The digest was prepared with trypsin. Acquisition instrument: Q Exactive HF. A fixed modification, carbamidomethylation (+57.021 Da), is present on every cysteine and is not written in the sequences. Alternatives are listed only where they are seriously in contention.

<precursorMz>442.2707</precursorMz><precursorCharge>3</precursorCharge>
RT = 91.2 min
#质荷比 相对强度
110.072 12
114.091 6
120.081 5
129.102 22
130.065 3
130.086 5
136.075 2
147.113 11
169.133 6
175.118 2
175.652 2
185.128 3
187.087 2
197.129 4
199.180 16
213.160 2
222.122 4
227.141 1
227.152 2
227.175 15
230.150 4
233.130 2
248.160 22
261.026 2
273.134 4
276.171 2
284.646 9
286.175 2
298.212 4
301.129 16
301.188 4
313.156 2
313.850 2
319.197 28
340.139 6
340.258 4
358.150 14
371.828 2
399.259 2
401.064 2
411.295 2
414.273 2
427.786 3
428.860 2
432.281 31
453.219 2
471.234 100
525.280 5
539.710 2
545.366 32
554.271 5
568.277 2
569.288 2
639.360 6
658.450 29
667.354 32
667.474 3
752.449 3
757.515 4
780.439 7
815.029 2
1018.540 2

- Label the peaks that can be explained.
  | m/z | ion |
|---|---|
| 147.113 | y(1) +K |
| 248.160 | y(2) +T |
| 319.197 | y(3) +A |
| 432.281 | y(4) +I |
| 545.366 | y(5) +I |
| 658.450 | y(6) +I |
| 757.515 | y(7) +V |
| 427.786 | y(8)++ +P |
| 301.129 | b(2) +HY |
| 358.150 | b(3) +G |
| 471.234 | b(4) +I |
| 284.646 | b(5)++ +P |
| 667.354 | b(6) +V |
| 780.439 | b(7) +I |
| 129.102 | y(1)-H2O |
| 130.086 | y(1)-NH3 |
| 230.150 | y(2)-H2O |
| 301.188 | y(3)-H2O |
| 414.273 | y(4)-H2O |
| 340.139 | b(3)-H2O |
| 453.219 | b(4)-H2O |
| 273.134 | a(2) |
| 639.360 | a(6) |
| 752.449 | a(7) |
| 169.133 | int(PV-CO) |
| 185.128 | int(IA) |
| 197.129 | int(PV) |
| 199.180 | int(II-CO) |
| 213.160 | int(VI) |
| 227.175 | int(II) |
| 286.175 | int(IAT) |
| 298.212 | int(IIA) |
| 340.258 | int(III) |
| 399.259 | int(IIAT) |
| 411.295 | int(IIIA) |
| 110.072 | H immonium |
| 136.075 | Y immonium |

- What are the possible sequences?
  - HYGIPVIIIATK | 99%

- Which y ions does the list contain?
  y1, y2, y3, y4, y5, y6, y7 and y8.

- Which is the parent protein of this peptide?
  Probable GTP-binding protein EngB (engB, A0ABM5LZG4), residues 132 to 143.